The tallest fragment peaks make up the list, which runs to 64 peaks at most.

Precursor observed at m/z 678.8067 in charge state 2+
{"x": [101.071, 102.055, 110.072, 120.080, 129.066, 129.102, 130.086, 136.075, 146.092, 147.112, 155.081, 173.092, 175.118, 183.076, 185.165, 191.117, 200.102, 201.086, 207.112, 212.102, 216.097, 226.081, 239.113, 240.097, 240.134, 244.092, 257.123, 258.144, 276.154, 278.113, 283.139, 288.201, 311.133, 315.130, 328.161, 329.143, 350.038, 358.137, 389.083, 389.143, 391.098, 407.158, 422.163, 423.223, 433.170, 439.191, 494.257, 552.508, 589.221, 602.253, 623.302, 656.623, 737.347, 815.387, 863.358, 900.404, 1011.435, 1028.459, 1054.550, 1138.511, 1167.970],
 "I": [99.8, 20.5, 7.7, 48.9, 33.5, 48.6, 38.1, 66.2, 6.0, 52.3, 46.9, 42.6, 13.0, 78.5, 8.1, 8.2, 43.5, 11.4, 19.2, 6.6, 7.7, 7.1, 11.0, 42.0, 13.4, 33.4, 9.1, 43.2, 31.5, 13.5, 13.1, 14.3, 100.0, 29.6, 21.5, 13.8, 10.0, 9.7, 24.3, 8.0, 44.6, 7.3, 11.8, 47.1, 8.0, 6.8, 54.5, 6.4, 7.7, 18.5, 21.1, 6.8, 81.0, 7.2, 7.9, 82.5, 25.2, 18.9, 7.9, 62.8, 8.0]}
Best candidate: EAQQYNEAFEK (very high, 99%)
Molecular formula: C59H85N15O22; Calculated mass: 1355.5994 Da; Mass error: -0.4 ppm; Explained intensity: 77%; Bond coverage: 9 of 10; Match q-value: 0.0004; Precursor neutral mass: 1355.599 Da
Assigned peaks: y1 147.11, y2 276.15, y3 423.22, y4 494.26, y5 623.30, y6 737.35, y7 900.40, y8 1028.46, b2 201.09, b3 329.14, b7 863.36, y1-18 129.10, y1-17 130.09, y2-18 258.14, y8-17 1011.44, y9-18 1138.51, b2-18 183.08, b3-18 311.13, b4-18 439.19, b5-18 602.25, a1 102.06, a2 173.09, int. AQ 200.10, int. NE-28 216.10, int. NE-18 226.08, int. NE 244.09, int. QQ 257.12, int. YN 278.11, int. NEA 315.13, int. AQQ 328.16, int. YNE-18 389.14, int. YNE 407.16, immonium Q 101.07, immonium F 120.08, immonium Y 136.08

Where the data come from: Cleaved with trypsin. Note that the instrument was Q Exactive. Fragment peaks have been charge-reduced to 1+ wherever their charge could be determined.